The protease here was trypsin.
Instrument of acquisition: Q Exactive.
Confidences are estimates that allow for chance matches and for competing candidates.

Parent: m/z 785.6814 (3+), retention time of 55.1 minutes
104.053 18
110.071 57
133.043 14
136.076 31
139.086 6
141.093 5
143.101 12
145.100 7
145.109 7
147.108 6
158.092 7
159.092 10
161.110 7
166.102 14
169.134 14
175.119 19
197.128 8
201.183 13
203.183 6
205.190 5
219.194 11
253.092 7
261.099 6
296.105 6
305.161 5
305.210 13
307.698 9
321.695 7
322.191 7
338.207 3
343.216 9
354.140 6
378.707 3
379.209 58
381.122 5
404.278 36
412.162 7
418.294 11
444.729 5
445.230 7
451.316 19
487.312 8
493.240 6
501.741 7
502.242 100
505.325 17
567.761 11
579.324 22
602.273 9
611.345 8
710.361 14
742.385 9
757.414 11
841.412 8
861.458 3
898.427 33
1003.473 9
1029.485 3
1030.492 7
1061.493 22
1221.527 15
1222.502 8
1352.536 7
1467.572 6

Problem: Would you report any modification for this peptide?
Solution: Yes, it carries an iTRAQ 8-plex tag on the N-terminus and carbamidomethylation on C8.

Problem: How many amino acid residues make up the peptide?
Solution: 17 residues long.

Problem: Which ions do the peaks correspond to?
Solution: y1+ +R 175.119; y2+ +F 322.191; y5+ +GSL 579.324; y6+ +M 710.361; y7+ +M 841.412; y8+ +G 898.427; y9+ +Y 1061.493; y10+ +C[+57.0215] 1221.527; y11+ +M 1352.536; y12+ +D 1467.572; b1+ +[+304.2054]-V 404.278; b2+ +T 505.325; b3++ +H 321.695; b4+ +D 757.414; b4++ 379.209; b5++ +M 444.729; b6+ +D 1003.473; b6++ 502.242; b7++ +M 567.761; y1-NH3+ 158.092; y2-NH3+ 305.161; b2-H2O+ 487.312; b6-H2O++ 493.240; internal HD 253.092; internal THD 354.140; internal C[+57.0215]YG 381.122; imm. M 104.053; imm. H 110.071; imm. C(cam) 133.043; imm. Y 136.076; whole tag 305.210

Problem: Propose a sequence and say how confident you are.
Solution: {"[+304.2054]-VTHDMDMC[+57.0215]YGMMGSLFR": "high"}

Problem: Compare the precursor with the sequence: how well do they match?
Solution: The expected m/z is 785.6837, making the error -2.9 ppm.

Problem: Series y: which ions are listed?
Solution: y1, y2, y5, y6, y7, y8, y9, y10, y11 and y12.

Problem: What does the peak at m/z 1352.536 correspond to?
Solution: The ion at m/z 1352.536 is y11+, corresponding to the last 11 residues (MCYGMMGSLFR), charge 1+.